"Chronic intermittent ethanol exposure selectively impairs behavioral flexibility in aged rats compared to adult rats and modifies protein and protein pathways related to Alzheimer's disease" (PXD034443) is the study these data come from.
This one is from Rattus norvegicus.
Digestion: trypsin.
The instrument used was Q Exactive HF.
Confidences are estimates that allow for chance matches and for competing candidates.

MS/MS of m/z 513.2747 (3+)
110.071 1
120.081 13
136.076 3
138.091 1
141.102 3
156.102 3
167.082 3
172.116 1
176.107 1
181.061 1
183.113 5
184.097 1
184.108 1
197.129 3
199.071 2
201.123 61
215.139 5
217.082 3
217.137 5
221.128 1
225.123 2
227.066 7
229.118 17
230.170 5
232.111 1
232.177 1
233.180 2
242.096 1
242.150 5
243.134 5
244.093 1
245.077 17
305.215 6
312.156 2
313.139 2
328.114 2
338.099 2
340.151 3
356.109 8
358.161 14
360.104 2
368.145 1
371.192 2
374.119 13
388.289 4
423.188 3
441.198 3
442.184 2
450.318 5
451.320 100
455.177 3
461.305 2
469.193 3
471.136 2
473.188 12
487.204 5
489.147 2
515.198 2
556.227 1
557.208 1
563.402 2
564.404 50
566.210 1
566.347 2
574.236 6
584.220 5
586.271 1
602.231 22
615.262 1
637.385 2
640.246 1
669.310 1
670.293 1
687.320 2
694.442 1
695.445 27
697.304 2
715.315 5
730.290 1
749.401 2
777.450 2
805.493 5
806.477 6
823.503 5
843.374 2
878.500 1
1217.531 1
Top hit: DLEDEIQMLK[+304.2071] [0.99]
Mods: a TMTpro tag on K10
Formula: C60[13C]7H113N13[15N]2O23S
Theoretical neutral mass: 1536.8030 Da
Precursor mass error: -0.5 ppm
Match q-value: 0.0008
Order not fixed by the main ion series: D1-L2
What each peak is:
201.123  a2
215.139  LE-CO internal
217.082  ED-CO internal
225.123  LE-H2O internal
227.066  ED-H2O internal
229.118  b2
242.150  IQ internal
243.134  LE internal
245.077  ED internal
305.215  tag ion
340.151  b3-H2O
356.109  EDE-H2O internal
358.161  b3
371.192  EIQ internal
374.119  EDE internal
451.320  y1
455.177  b4-H2O
473.188  b4
487.204  LEDE internal
564.404  y2
574.236  a5
584.220  b5-H2O
602.231  b5
687.320  a6
695.445  y3
697.304  b6-H2O
715.315  b6
805.493  y4-H2O
806.477  y4-NH3
823.503  y4
843.374  b7